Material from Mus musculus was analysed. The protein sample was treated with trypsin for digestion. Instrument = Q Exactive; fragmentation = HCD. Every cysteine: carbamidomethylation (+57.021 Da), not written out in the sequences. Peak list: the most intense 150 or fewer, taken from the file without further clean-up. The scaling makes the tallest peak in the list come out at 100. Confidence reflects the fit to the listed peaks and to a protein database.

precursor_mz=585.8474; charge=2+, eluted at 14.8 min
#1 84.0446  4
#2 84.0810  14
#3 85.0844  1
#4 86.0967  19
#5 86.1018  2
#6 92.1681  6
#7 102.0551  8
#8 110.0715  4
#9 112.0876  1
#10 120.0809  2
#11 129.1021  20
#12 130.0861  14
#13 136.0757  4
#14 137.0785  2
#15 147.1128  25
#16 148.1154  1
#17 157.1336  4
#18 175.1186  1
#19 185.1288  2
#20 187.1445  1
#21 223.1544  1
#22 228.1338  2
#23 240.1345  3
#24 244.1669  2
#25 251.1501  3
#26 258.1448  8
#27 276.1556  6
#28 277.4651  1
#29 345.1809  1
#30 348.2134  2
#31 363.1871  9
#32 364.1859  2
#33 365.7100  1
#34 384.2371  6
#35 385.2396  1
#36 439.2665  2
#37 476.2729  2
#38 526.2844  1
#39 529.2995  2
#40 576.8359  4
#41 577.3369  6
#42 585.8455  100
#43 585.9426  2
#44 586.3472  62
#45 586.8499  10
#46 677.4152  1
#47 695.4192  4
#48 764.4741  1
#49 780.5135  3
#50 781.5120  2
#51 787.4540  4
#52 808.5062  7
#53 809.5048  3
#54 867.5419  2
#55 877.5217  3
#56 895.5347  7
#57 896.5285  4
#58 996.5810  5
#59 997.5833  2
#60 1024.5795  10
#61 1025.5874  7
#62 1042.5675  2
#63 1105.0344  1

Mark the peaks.
m/z 147.1128: y1 +K
m/z 276.1556: y2 +E
m/z 363.1871: y3 +S
m/z 476.2729: y4 +L
m/z 787.4540: y7 +PLT
m/z 529.2995: y9 2+ +NR
m/z 228.1338: b2 +LN
m/z 384.2371: b3 +R
m/z 695.4192: b6 +PLT
m/z 348.2134: b6 2+
m/z 808.5062: b7 +L
m/z 895.5347: b8 +S
m/z 1024.5795: b9 +E
m/z 129.1021: y1-H2O
m/z 130.0861: y1-NH3
m/z 258.1448: y2-H2O
m/z 345.1809: y3-H2O
m/z 677.4152: b6-H2O
m/z 877.5217: b8-H2O
m/z 439.2665: b8-H2O 2+
m/z 780.5135: a7
m/z 867.5419: a8
m/z 996.5810: a9
m/z 576.8359: precursor-H2O 2+
m/z 577.3369: precursor-NH3 2+
m/z 585.8455: precursor 2+
m/z 84.0446: imm E-H2O
m/z 84.0810: imm K-NH3
m/z 86.0967: imm L/I
m/z 102.0551: imm E
m/z 112.0876: imm R-NH3
m/z 85.0844: imm K-NH3 isotope
m/z 148.1154: y1 isotope
m/z 385.2396: b3 isotope
m/z 586.3472: precursor 2+ isotope
m/z 586.8499: precursor 2+ 2nd isotope
m/z 781.5120: a7 isotope
m/z 809.5048: b7 isotope
m/z 997.5833: a9 isotope
m/z 1025.5874: b9 isotope

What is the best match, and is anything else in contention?
LNRPLTLSEK, very strong

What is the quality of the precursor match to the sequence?
The theoretical value, m/z 585.8457, yields a relative error of +2.9 ppm.

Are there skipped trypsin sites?
The peptide contains none.

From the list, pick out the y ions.
y1, y2, y3, y4, y7 and y9.

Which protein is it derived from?
Aconitate hydratase, mitochondrial (Aco2, Q99KI0), residues 59 to 68.